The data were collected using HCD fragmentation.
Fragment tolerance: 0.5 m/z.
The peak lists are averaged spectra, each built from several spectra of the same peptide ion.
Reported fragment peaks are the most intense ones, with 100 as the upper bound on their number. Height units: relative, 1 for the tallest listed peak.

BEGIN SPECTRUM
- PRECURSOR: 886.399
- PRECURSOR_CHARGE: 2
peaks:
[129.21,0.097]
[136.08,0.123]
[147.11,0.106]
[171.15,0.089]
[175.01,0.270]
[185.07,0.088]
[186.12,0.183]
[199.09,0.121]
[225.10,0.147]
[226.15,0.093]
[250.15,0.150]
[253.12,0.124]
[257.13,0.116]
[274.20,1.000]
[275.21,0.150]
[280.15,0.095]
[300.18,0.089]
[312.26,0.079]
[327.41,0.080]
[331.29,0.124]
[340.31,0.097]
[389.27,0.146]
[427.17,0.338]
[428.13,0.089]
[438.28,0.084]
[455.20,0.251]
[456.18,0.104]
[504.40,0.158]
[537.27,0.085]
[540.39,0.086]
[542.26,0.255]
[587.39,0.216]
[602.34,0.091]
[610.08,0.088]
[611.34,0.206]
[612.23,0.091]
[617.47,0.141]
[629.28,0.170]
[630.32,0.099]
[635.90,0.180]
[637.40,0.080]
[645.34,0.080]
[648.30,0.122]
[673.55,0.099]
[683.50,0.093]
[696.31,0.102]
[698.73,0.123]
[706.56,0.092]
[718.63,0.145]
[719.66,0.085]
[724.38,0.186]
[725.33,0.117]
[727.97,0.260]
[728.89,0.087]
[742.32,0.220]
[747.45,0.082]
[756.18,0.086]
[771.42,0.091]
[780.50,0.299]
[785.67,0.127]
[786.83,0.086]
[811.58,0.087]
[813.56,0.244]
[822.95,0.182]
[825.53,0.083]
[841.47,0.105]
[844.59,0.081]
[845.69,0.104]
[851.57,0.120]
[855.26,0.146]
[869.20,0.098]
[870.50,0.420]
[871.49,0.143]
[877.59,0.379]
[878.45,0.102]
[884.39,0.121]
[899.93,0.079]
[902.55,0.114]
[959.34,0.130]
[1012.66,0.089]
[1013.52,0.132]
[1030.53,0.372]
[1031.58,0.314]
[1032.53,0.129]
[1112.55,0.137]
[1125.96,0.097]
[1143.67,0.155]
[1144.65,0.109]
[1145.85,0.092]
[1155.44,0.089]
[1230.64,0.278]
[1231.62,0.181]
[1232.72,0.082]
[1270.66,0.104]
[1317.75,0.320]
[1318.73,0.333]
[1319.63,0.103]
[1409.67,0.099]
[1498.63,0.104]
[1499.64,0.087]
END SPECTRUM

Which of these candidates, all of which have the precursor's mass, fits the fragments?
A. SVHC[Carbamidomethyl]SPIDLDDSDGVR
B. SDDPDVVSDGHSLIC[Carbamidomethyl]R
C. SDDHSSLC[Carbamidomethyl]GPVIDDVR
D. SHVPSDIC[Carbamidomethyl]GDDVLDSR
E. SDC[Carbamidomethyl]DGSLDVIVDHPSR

C, peptide SDDHSSLC[Carbamidomethyl]GPVIDDVR.

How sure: 99%
Annotation: a2 or y1 = 175.01; b2-H2O = 185.07; y2 = 274.20; b3-H2O = 300.18; y3 = 389.27; a4 = 427.17; b4 = 455.20; b4 13C = 456.18; y4 = 504.40; b5 = 542.26; b6-H2O = 611.34; b6-H2O 13C = 612.23; y5 = 617.47; b6 = 629.28; b7-H2O = 724.38; y13²⁺ = 727.97; b7 = 742.32; y7 = 813.56; y8 = 870.50; y8 13C = 871.49; precursor-H2O²⁺ = 877.59; b8-H2O = 884.39; b9 = 959.34; y9-NH3 = 1013.52; y9 = 1030.53; y10 = 1143.67; y10 13C = 1144.65; b11 = 1155.44; y11 = 1230.64; y11 13C = 1231.62; y12 = 1317.75; y12 13C = 1318.73; b14 = 1498.63; b14 13C = 1499.64